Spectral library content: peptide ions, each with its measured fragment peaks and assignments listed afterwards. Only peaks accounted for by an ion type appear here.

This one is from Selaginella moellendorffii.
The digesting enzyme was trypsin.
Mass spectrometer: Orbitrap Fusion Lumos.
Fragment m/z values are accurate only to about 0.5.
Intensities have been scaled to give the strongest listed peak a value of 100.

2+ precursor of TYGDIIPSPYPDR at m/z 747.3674
387.35 2 y3+
437.36 3 b4+
532.44 9 b5-H2O+ or y4-H2O+
635.54 5 a6+
645.51 20 b6-H2O+
647.51 4 y5+
663.53 30 b6+
664.50 6 b6+ 13C
831.60 100 y7+
832.56 29 y7+ 13C
847.68 2 b8+
944.72 21 y8+
945.71 8 y8+ 13C
1057.77 4 y9+
1058.95 1 y9+ 13C
1107.78 4 b10+
1108.76 2 b10+ 13C
1229.83 5 y11+
1230.83 2 y11+ 13C
Certainty: almost certain, 99%